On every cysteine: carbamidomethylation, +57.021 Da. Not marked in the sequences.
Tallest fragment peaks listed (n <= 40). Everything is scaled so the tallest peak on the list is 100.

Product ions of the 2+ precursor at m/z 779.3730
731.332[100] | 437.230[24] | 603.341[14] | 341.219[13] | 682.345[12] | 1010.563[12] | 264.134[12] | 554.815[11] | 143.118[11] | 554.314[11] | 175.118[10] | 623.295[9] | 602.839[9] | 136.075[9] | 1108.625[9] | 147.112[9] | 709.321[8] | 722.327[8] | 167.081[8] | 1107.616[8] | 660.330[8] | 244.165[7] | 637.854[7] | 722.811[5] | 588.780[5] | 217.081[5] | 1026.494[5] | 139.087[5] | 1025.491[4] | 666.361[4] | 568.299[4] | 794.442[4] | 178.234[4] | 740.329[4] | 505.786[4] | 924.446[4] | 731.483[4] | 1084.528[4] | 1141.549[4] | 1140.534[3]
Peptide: DAS(ph)PPPAFKPEPPK
Confidence: highly likely
Lower-ranked matches: none in contention
Mods: phosphorylation on S3
Formula: C69H105N16O23P
Precursor mass error: +2.5 ppm
Bonds covered: 6 of 13
Protein match: Tight junction protein 2 (Tjp2, Q9Z0U1)
Species: Mus musculus
Observed mass: 1556.731 Da
Peak identities:
147.11	y1+ +K
244.17	y2+ +P
341.22	y3+ +P
1010.56	y9+
505.79	y9++
1107.62	y10+ +P
554.31	y10++
602.84	y11++ +P
554.82	y10++ M+1
1108.63	y10+ M+1

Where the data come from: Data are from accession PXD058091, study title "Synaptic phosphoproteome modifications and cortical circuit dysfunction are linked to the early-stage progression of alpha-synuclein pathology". Material from Mus musculus was analysed. Experimental condition: strain: C57; material: sensorimotor cortex homogenate; treatment: monomeric alpha-synuclein (control); time: 3 months post-injection; extract: phosphopeptide enrichment (PolyMAC). Protein cleavage by trypsin. Run on Orbitrap Fusion Lumos, fragmented with HCD.